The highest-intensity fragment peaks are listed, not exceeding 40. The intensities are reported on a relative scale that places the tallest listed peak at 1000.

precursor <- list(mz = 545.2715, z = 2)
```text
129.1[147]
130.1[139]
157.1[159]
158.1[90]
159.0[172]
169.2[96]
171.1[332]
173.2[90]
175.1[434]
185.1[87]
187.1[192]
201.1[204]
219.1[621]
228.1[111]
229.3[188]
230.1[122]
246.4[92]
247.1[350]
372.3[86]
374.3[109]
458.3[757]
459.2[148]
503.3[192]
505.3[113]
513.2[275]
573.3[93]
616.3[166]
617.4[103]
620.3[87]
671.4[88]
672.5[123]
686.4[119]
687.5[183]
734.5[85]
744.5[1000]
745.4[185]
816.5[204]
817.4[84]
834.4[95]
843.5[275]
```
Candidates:
  DMVGALEQAR - high
Molecular formula: C44H76N14O16S | Calculated mass: 1088.5284 Da | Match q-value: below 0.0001 | Protein: aldehyde dehydrogenase (NAD(+)) (pcd, I7G4T8) | Protein positions: 366-375 | Residues the ladder does not order: D1-M2, Q8-A9
Peak labels: 157.1 -> y1-18, 175.1 -> y1, 219.1 -> a2, 228.1 -> y2-18, 247.1 -> b2, 374.3 -> y3, 503.3 -> y4, 616.3 -> y5, 687.5 -> y6, 744.5 -> y7, 745.4 -> y7 isotope, 843.5 -> y8

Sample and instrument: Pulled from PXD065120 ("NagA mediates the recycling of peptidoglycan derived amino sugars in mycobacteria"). The sample was sourced from Mycolicibacterium smegmatis. Cells grown in 7H9 to OD600 0.8, lysed by lysozyme, bead-beating and sonication; proteins run briefly on SDS-PAGE, in-gel trypsin digestion; nanoLC on Orbitrap Fusion, HCD, label-free. Sample details: material: whole cells; medium: Middlebrook 7H9; time: mid-exponential phase (OD600 0.8); genotype: nagA deletion mutant. Digest: trypsin. Which instrument? Orbitrap Fusion. Fragment m/z values are accurate only to about 0.5.